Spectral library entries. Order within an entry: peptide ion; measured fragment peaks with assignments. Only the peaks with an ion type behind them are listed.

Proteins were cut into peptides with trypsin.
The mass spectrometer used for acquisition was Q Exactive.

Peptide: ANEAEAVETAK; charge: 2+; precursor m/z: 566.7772
- 102.055, Intensität 13 = Imm-E
- 129.102, Intensität 70 = y1-H2O
- 130.086, Intensität 26 = y1-NH3
- 147.113, Intensität 41 = y1
- 158.092, Intensität 27 = a2
- 169.061, Intensität 47 = b2-NH3
- 186.087, Intensität 100 = b2
- 201.086, Intensität 16 = internal EA
- 218.151, Intensität 26 = y2
- 229.119, Intensität 8 = internal VE
- 244.093, Intensität 16 = internal NE
- 298.105, Intensität 51 = b3-NH3
- 301.186, Intensität 9 = y3-H2O
- 315.130, Intensität 44 = b3
- 319.198, Intensität 30 = y3
- 369.141, Intensität 27 = b4-NH3
- 448.239, Intensität 49 = y4
- 547.309, Intensität 41 = y5
- 618.346, Intensität 60 = y6
- 729.379, Intensität 15 = y7-H2O
- 747.391, Intensität 97 = y7
- 818.427, Intensität 81 = y8
- 947.464, Intensität 41 = y9
How sure: 99%

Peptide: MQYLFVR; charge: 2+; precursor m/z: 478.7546
- 101.071, Intensität 2 = Imm-Q
- 104.053, Intensität 77 = Imm-M
- 120.081, Intensität 20 = Imm-F
- 136.076, Intensität 13 = Imm-Y
- 158.093, Intensität 8 = y1-NH3
- 175.119, Intensität 26 = y1
- 219.149, Intensität 3 = internal FV-CO
- 243.079, Intensität 13 = b2-NH3
- 247.143, Intensität 2 = internal FV
- 249.160, Intensität 3 = internal YL-CO
- 257.161, Intensität 9 = y2-NH3
- 260.106, Intensität 26 = b2
- 261.159, Intensität 2 = internal LF
- 274.188, Intensität 8 = y2
- 277.155, Intensität 7 = internal YL
- 404.228, Intensität 20 = y3-NH3
- 421.255, Intensität 22 = y3
- 423.170, Intensität 3 = b3
- 424.223, Intensität 3 = internal YLF
- 517.315, Intensität 2 = y4-NH3
- 534.340, Intensität 29 = y4
- 680.379, Intensität 8 = y5-NH3
- 697.402, Intensität 100 = y5
- 808.433, Intensität 22 = y6-NH3
- 825.456, Intensität 24 = y6
How sure: 99%

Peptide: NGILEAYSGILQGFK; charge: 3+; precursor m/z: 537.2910
- 101.071, Intensität 3 = Imm-Q
- 102.055, Intensität 7 = Imm-E
- 120.081, Intensität 20 = Imm-F
- 129.102, Intensität 28 = y1-H2O
- 130.086, Intensität 8 = y1-NH3
- 136.076, Intensität 100 = Imm-Y
- 143.118, Intensität 11 = internal GI-CO
- 147.113, Intensität 17 = y1
- 171.112, Intensität 2 = internal GI
- 172.071, Intensität 18 = b2
- 186.088, Intensität 2 = internal QG
- 215.139, Intensität 9 = internal LE-CO
- 223.108, Intensität 4 = internal YS-CO
- 240.134, Intensität 2 = y4²⁺
- 242.150, Intensität 9 = internal LQ
- 243.133, Intensität 15 = internal LE
- 251.103, Intensität 3 = internal YS
- 258.146, Intensität 4 = internal SGI
- 268.126, Intensität 2 = b3-NH3
- 284.197, Intensität 3 = internal GIL
- 285.155, Intensität 25 = b3
- 294.182, Intensität 3 = y2
- 299.170, Intensität 3 = internal LQG
- 314.170, Intensität 9 = internal LEA
- 333.155, Intensität 4 = internal QGF
- 351.203, Intensität 27 = y3
- 381.212, Intensität 2 = b4-NH3
- 398.240, Intensität 4 = b4
- 461.253, Intensität 5 = y4-H2O
- 462.235, Intensität 13 = y4-NH3
- 479.260, Intensität 17 = y4
- 527.278, Intensität 3 = b5
- 581.295, Intensität 3 = b6-NH3
- 592.346, Intensität 44 = y5
- 598.315, Intensität 4 = b6
- 705.421, Intensität 7 = y6
- 762.452, Intensität 28 = y7
- 849.480, Intensität 30 = y8
- 1083.581, Intensität 3 = y10
How sure: 99%

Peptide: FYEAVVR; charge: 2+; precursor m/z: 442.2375
- 102.055, Intensität 1 = Imm-E
- 120.081, Intensität 100 = Imm-F
- 136.076, Intensität 72 = Imm-Y
- 143.118, Intensität 5 = internal AV-CO
- 158.092, Intensität 4 = y1-NH3
- 171.113, Intensität 7 = internal AV
- 175.119, Intensität 23 = y1
- 201.087, Intensität 6 = internal EA
- 257.161, Intensität 11 = y2-NH3
- 265.118, Intensität 4 = internal YE-CO
- 274.187, Intensität 8 = y2
- 282.146, Intensität 1 = internal EAV-H2O
- 283.144, Intensität 50 = a2
- 293.113, Intensität 4 = internal YE
- 300.155, Intensität 8 = internal EAV
- 311.137, Intensität 6 = b2
- 356.231, Intensität 1 = y3-NH3
- 364.150, Intensität 2 = internal YEA
- 373.252, Intensität 7 = y3
- 427.268, Intensität 1 = y4-NH3
- 444.292, Intensität 34 = y4
- 555.323, Intensität 9 = y5-H2O
- 573.335, Intensität 79 = y5
- 736.399, Intensität 35 = y6
How sure: 99%